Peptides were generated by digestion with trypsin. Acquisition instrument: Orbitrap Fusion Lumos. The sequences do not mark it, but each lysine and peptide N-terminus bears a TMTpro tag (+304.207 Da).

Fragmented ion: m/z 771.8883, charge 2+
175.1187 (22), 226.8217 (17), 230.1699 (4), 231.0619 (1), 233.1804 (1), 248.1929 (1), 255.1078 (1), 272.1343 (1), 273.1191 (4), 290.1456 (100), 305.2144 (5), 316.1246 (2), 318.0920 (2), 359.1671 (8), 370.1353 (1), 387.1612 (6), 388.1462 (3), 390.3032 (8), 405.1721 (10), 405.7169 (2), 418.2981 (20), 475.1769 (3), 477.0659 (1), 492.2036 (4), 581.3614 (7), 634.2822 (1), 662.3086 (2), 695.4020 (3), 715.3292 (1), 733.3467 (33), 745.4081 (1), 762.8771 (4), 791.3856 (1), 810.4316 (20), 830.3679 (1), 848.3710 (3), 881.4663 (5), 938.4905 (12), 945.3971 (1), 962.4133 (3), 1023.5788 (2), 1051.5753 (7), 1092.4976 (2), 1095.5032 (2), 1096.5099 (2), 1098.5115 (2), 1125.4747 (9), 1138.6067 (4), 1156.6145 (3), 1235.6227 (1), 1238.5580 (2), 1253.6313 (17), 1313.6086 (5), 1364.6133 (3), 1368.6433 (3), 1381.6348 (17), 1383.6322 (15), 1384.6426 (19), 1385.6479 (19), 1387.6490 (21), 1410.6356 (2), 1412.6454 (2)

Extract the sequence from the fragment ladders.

The neutral mass calculated from the precursor m/z 771.8883 and charge 2+ is 1541.762 Da.

y series, C-terminal residue first, counted from water plus a proton (19.018):
y1 175.1187: +156.1009 = R
y2 290.1456: +115.0269 = D
y3 405.1721: +115.0265 = possibly D
y4 492.2036: +87.0315 = S
y6 662.3086: +170.1050 = a gap that may be A + V, or G + L/I (this step gives no order)
y7 733.3467: +71.0381 = A
y8 848.3710: +115.0243 = D
y9 962.4133: +114.0423 = N
y10 1125.4747: +163.0614 = Y
Interval from the last y ion to the full peptide (MH+): 417.29 = L/I with the terminal +304.21

b series (read from the N-terminus; start 1.007, a proton):
b1 418.2981: +417.2908 = L/I with the terminal +304.21
b2 581.3614: +163.0633 = Y
b3 695.4020: +114.0406 = N
b4 810.4316: +115.0296 = D
b5 881.4663: +71.0347 = A
b6 938.4905: +57.0242 = G
b7 1051.5753: +113.0848 = L/I
b8 1138.6067: +87.0314 = S
b9 1253.6313: +115.0246 = possibly D
Whole peptide (MH+, less water) minus the last b ion: 271.13 = a gap that may be D + R (this step gives no order)

Together the steps give LYNDAGLS[gap 115.0246]DR, with each open stretch written as its mass. Read L as L or I.

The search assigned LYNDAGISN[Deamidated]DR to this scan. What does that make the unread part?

115.0246: N[Deamidated], 115.027 by calculation
Whole peptide: calculated 1541.765 Da, measured 1541.762.

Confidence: confident
Ions assigned:
y2: 290.1456
y7: 733.3467
y1: 175.1187
b1: 418.2981
b4: 810.4316
b9: 1253.6313
b6: 938.4905
y3: 405.1721
y10: 1125.4747
a1: 390.3032
b7: 1051.5753
b2: 581.3614
y3-H2O: 387.1612
whole tag: 305.2144
b5: 881.4663
y2-NH3: 273.1191
precursor-H2O²⁺: 762.8771
b8: 1138.6067
y4: 492.2036
b3: 695.4020
y3-NH3: 388.1462
y4-NH3: 475.1769
y8: 848.3710
y9: 962.4133
a7: 1023.5788
y6: 662.3086
internal SN[Deamidated]D: 318.0920
b9-H2O: 1235.6227
y2-H2O: 272.1343
y7-H2O: 715.3292
y8-H2O: 830.3679
y9-NH3: 945.3971
internal N[Deamidated]D: 231.0619